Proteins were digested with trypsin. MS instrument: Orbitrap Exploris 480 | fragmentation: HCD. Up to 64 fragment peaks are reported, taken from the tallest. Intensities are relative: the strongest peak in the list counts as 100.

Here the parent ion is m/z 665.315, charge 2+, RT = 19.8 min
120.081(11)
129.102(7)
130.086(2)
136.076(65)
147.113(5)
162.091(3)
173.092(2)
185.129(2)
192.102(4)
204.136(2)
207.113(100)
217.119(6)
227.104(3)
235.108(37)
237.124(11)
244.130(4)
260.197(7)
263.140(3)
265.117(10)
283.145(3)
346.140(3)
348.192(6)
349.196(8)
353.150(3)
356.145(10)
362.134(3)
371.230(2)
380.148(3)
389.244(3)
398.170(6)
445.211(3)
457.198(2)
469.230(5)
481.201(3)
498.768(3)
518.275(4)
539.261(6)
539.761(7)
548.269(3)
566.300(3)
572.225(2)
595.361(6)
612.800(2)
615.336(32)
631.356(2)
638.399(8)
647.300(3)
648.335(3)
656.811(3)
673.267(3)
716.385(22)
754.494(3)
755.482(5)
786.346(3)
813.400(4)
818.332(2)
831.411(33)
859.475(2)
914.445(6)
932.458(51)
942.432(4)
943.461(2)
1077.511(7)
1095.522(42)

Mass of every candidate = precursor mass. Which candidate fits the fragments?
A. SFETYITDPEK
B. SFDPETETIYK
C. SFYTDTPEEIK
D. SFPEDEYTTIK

C, which is SFYTDTPEEIK.

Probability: 99%
Matched peaks:
  207.113 a2
  136.076 Imm-Y
  932.458 y8
  1095.522 y9
  235.108 b2
  831.411 y7
  615.336 y5
  716.385 y6
  237.124 internal-YT-CO
  120.081 Imm-F
  356.145 internal-PEE
  265.117 internal-YT
  1077.511 y9-H2O
  129.102 y1-H2O
  260.197 y2
  539.761 y9-H2O 2+ 13C
  539.261 y9-H2O 2+
  398.170 b3
  914.445 y8-H2O
  147.113 y1
  469.230 internal-PEEI
  813.400 y7-H2O
  380.148 internal-YTD
  362.134 internal-YTD-H2O
  227.104 internal-PE
  389.244 y3
  548.269 y9 2+
  130.086 y1-NH3
  371.230 y3-H2O
  612.800 y10-H2O 2+